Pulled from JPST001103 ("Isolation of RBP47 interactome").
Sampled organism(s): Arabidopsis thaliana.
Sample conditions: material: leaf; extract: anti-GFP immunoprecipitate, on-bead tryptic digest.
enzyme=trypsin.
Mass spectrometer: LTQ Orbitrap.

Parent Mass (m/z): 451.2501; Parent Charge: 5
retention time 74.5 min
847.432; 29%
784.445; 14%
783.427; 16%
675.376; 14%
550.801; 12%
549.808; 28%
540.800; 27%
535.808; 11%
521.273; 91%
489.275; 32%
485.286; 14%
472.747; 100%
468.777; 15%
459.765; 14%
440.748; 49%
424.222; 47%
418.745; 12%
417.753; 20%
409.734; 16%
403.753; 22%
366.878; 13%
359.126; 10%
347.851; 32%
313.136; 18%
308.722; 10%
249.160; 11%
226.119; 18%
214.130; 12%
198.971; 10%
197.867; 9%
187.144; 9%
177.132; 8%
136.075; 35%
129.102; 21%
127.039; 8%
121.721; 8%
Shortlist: {"GRPKAPQVYTIPPPKEQM[+15.9949]AK": 0.90}
Modifications: oxidation on M18 | Mass error: -0.3 ppm | Bond coverage: 6 of 19 | Measured neutral mass: 2251.214 Da | Order taken from the database: G1-R2, P3-V8, Y9-T10, P14-K20
Fragment ions:
847.432; 29% = y(7)+
784.445; 14% = none
783.427; 16% = none
675.376; 14% = none
550.801; 12% = none
549.808; 28% = b(10)++
540.800; 27% = b(10)-H2O++
535.808; 11% = none
521.273; 91% = y(9)++
489.275; 32% = y(9)-CH4SO++
485.286; 14% = none
472.747; 100% = y(8)++
468.777; 15% = none
459.765; 14% = none
440.748; 49% = y(8)-CH4SO++
424.222; 47% = y(7)++
418.745; 12% = none
417.753; 20% = b(8)++
409.734; 16% = none
403.753; 22% = none
366.878; 13% = b(10)+++
359.126; 10% = none
347.851; 32% = y(9)+++
313.136; 18% = none
308.722; 10% = none
249.160; 11% = none
226.119; 18% = internal-PQ
214.130; 12% = b(2)+
198.971; 10% = none
197.867; 9% = none
187.144; 9% = none
177.132; 8% = none
136.075; 35% = imm. Y
129.102; 21% = y(1)-H2O+
127.039; 8% = none
121.721; 8% = none